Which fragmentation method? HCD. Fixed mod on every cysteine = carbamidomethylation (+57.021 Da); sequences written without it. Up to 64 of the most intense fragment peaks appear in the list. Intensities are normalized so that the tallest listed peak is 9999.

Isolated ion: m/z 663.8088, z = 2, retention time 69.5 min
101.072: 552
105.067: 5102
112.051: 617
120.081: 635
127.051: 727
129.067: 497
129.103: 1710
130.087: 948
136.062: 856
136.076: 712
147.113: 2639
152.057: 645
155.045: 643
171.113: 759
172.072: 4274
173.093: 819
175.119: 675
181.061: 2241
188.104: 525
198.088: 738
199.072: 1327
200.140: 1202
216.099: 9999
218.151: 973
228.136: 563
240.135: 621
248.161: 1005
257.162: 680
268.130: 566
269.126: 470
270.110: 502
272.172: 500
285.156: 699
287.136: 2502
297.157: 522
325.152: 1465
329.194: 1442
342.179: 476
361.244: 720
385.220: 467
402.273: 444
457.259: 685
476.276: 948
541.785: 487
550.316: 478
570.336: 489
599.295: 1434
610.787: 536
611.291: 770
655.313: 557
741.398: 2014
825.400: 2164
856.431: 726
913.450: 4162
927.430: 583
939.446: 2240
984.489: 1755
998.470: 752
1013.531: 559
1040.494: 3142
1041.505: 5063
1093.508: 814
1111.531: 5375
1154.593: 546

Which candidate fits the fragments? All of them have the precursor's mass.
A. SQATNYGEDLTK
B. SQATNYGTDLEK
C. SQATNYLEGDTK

Answer A: SQATNYGEDLTK. The b and y ion matches total 10 for A, 7 for B and 8 for C.

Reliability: 0.99
Peaks accounted for: y(1) at 147.113, y(2) at 248.161, y(3) at 361.244, y(4) at 476.276, y(7) at 825.400, y(8) at 939.446, y(9) at 1040.494, y(10) at 1111.531, b(2) at 216.099, b(3) at 287.136, y(1)-H2O at 129.103, y(1)-NH3 at 130.087, y(11)-H2O^2 at 611.291, b(2)-H2O at 198.088, b(2)-NH3 at 199.072, b(3)-H2O at 269.126, b(3)-NH3 at 270.110, a(2) at 188.104, AT internal at 173.093, immonium Q at 101.072, immonium Y at 136.076